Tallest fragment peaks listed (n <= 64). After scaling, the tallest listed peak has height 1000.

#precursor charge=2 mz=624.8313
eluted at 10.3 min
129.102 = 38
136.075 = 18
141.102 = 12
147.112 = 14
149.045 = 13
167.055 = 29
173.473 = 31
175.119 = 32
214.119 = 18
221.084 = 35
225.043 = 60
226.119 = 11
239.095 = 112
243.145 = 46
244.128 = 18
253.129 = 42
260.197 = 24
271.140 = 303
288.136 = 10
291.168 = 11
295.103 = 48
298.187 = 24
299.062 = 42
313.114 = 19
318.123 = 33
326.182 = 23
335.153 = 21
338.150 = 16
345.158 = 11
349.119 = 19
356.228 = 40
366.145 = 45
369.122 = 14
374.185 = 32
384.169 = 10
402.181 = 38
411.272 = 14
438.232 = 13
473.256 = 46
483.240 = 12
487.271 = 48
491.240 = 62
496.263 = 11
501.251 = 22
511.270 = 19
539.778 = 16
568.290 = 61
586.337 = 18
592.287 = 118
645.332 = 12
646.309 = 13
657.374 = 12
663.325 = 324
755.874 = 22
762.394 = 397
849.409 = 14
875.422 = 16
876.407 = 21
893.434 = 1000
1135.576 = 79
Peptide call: IK[GG]MVATGVC[Carbamidomethyl]R, 99%
Error: +0.2 ppm; Share of listed intensity explained: 64%; Backbone bonds with an ion: 8 of 9; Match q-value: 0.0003; Protein: Alcohol dehydrogenase 1 (Adh1, P00329); Order not fixed by the main ion series: G7-V8
Assigned peaks: 175.119 (y1), 335.153 (y2), 491.240 (y4), 592.287 (y5), 663.325 (y6), 762.394 (y7), 893.434 (y8), 1135.576 (y9), 568.290 (y9(2+)), 356.228 (b2), 487.271 (b3), 586.337 (b4), 657.374 (b5), 318.123 (y2-NH3), 288.136 (y5-NH3(2+)), 875.422 (y8-H2O), 876.407 (y8-NH3), 374.185 (internal K[GG]M), 473.256 (internal K[GG]MV)

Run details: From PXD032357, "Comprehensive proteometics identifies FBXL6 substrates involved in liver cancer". Derived from Mus musculus. Digestion protease: trypsin. Mass spectrometer Orbitrap Fusion, fragmentation HCD.